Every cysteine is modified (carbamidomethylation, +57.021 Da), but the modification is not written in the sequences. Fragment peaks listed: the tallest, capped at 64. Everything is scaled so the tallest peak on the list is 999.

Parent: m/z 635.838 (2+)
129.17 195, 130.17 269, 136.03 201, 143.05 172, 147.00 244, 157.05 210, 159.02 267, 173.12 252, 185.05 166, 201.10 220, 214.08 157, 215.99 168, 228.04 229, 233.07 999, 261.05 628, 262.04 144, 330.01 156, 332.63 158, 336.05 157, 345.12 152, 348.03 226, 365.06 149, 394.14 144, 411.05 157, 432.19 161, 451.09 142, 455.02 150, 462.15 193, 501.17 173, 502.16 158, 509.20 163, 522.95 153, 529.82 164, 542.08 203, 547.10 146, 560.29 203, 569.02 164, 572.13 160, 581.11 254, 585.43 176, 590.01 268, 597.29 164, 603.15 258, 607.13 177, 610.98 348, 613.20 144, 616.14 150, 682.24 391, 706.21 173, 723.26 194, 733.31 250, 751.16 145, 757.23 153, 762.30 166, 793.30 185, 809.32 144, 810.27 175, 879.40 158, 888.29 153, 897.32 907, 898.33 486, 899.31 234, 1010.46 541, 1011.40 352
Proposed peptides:
#1 LFISQGYDSIK	firm, 99%
Modified residues: none | Molecular formula: C59H91N13O18 | Monoisotopic mass: 1269.6605 Da | Matched intensity: 34% | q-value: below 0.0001 | Residues whose order the peaks leave open: L1-F2, G6-Y7, D8-I10
Fragment annotation:
129.17 195 (n/a), 130.17 269 (n/a), 136.03 201 (Imm-Y), 143.05 172 (n/a), 147.00 244 (y1), 157.05 210 (n/a), 159.02 267 (n/a), 173.12 252 (n/a), 185.05 166 (n/a), 201.10 220 (n/a), 214.08 157 (n/a), 215.99 168 (n/a), 228.04 229 (n/a), 233.07 999 (a2), 261.05 628 (b2), 262.04 144 (n/a), 330.01 156 (n/a), 332.63 158 (n/a), 336.05 157 (n/a), 345.12 152 (n/a), 348.03 226 (n/a), 365.06 149 (n/a), 394.14 144 (n/a), 411.05 157 (n/a), 432.19 161 (n/a), 451.09 142 (n/a), 455.02 150 (n/a), 462.15 193 (y4), 501.17 173 (n/a), 502.16 158 (n/a), 509.20 163 (n/a), 522.95 153 (n/a), 529.82 164 (n/a), 542.08 203 (n/a), 547.10 146 (n/a), 560.29 203 (n/a), 569.02 164 (n/a), 572.13 160 (n/a), 581.11 254 (n/a), 585.43 176 (n/a), 590.01 268 (n/a), 597.29 164 (n/a), 603.15 258 (n/a), 607.13 177 (n/a), 610.98 348 (n/a), 613.20 144 (n/a), 616.14 150 (n/a), 682.24 391 (y6), 706.21 173 (n/a), 723.26 194 (n/a), 733.31 250 (n/a), 751.16 145 (n/a), 757.23 153 (n/a), 762.30 166 (n/a), 793.30 185 (y7-17), 809.32 144 (b7), 810.27 175 (y7), 879.40 158 (n/a), 888.29 153 (n/a), 897.32 907 (y8), 898.33 486 (y8 13C), 899.31 234 (n/a), 1010.46 541 (y9), 1011.40 352 (n/a)

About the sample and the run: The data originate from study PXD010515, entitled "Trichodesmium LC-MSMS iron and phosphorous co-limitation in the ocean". Taxonomy: Trichodesmium erythraeum IMS101. The digestion used trypsin. Which instrument? Orbitrap Fusion. MS2 resolution: low (0.5 m/z tolerance).